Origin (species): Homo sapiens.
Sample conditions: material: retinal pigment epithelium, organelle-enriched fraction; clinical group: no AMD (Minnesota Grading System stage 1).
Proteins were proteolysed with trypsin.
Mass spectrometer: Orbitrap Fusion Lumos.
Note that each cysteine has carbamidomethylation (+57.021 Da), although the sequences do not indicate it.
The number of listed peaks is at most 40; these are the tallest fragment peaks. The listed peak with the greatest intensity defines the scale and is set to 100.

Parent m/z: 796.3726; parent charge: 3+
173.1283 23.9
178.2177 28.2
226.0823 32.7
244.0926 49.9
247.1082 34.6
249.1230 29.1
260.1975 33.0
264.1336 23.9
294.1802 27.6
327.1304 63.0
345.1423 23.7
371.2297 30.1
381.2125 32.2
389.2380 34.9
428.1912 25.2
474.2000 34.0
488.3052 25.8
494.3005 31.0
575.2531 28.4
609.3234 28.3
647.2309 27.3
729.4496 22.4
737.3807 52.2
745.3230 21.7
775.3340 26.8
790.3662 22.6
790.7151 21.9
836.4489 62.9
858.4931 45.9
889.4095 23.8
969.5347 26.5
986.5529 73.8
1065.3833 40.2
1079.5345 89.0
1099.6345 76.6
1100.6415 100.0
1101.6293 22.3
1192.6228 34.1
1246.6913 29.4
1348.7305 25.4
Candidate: QYDEEKCELLDQVQDLSFK - 90%
Calculated mass: 2386.0999 Da
Explained intensity: 32%
Cleavages seen: 8 of 18
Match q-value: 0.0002
Source protein: Golgin subfamily A member 4 (GOLGA4, Q13439)
Protein positions: 1402-1420
Protein's organism: Homo sapiens
Neutral mass: 2386.096 Da
Residues the ladder does not order: Q1-L9, D11-Q12, F18-K19
Explained peaks:
  264.1336 a2
  294.1802 y2
  381.2125 y3
  494.3005 y4
  609.3234 y5
  647.2309 b5-18
  737.3807 y6
  790.3662 parent-18^3
  836.4489 y7
  1065.3833 b8-17
  1079.5345 y9
  1192.6228 y10
Likely also present: ENTFLQEQLVELK (2+), giving b2 244.0926, y2 260.1975, b3 345.1423, y3 389.2380, y4 488.3052, y6 729.4496, y7 858.4931, y8 986.5529, y9 1099.6345